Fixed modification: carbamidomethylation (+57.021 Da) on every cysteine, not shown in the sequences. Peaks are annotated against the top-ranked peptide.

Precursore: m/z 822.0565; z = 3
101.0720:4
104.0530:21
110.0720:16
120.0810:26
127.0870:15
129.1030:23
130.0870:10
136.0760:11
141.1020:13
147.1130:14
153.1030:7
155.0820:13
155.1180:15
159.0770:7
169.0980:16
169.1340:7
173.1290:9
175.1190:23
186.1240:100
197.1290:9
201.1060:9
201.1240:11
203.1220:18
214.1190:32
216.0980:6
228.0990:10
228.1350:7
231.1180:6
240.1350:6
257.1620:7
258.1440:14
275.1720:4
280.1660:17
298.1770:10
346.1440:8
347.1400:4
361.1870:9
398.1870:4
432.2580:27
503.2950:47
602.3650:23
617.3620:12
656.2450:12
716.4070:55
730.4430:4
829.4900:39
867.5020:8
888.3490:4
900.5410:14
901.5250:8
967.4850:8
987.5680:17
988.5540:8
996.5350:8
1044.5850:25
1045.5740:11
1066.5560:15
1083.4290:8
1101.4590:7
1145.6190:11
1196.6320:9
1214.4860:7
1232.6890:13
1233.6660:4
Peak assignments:
| m/z | ion |
|---|---|
| 175.1190 | y1 +R |
| 432.2580 | y4 +GSI |
| 503.2950 | y5 +A |
| 602.3650 | y6 +V |
| 716.4070 | y7 +N |
| 829.4900 | y8 +L |
| 900.5410 | y9 +A |
| 987.5680 | y10 +S |
| 1044.5850 | y11 +G |
| 1145.6190 | y12 +T |
| 214.1190 | b2 +NV |
| 361.1870 | b3 +F |
| 1101.4590 | b11 |
| 1214.4860 | b12-H2O |
| 186.1240 | a2 |
| 159.0770 | int. TG |
| 173.1290 | int. SI-CO |
| 201.1240 | int. SI |
| 216.0980 | int. GSA |
| 228.1350 | int. LN |
| 240.1350 | int. GSI-H2O |
| 258.1440 | int. GSI |
| 104.0530 | immonium M |
| 110.0720 | immonium H |
| 120.0810 | immonium F |
Likeliest peptide: NVFSSNHGGNSMSTGSALNVAGSIR, firm
Modified residues: none
Elemental formula: C100H162N34O37S
Precursor mass error: -3.4 ppm
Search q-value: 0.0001
Source protein: non-specific serine/threonine protein kinase (stk-50, Q7RVX6)
Residues: 91-115
Protein's organism: Neurospora crassa
Order not shown by the fragments: N1-V2, S4-S11, M12-S13, G22-I24

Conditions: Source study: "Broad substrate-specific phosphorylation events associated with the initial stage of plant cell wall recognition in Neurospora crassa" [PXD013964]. The biological material was derived from Neurospora crassa. Recorded for this sample: strain: FGSC 2489; genotype: wild type; medium: Vogel's salts, pre-grown on 2% sucrose; treatment: D-xylose; dose: 2 mM; time: 2 minute. Cleaved with trypsin. MS/MS acquired on Q Exactive.